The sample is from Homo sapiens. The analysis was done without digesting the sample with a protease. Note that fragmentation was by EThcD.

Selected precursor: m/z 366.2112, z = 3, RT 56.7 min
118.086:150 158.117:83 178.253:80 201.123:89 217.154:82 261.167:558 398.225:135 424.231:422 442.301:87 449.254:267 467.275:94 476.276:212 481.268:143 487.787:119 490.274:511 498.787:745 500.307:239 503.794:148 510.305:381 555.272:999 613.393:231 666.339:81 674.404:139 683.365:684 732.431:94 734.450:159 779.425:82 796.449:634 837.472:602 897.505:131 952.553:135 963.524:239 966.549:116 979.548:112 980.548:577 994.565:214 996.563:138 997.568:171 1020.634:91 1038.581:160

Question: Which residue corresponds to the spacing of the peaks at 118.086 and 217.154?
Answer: Here the gap is 99.068, a match for valine (V) with its residue mass of 99.068.

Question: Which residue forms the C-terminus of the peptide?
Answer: V (valine).

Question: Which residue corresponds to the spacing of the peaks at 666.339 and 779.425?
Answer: Peak-to-peak difference 113.086; matches leucine or isoleucine (L/I), residue mass 113.084.

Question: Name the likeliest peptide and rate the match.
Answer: SRYMKLTVV
Probability correct: 0.99
Other possibilities: none in contention

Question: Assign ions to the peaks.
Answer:
118.086 y1+
201.123 internal TV
217.154 y2+
261.167 c2+
424.231 c3+
442.301 internal KLTV
449.254 c7++
481.268 b8-H2O++
490.274 b8++
498.787 c8++
555.272 c4+
666.339 b5+
674.404 z6+
683.365 c5+
779.425 b6+
796.449 c6+
837.472 z7+
897.505 c7+
979.548 b8+
996.563 c8+
997.568 c8+ 13C

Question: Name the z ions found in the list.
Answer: z6 and z7.

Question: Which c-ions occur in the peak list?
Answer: c2, c3, c4, c5, c6, c7 and c8.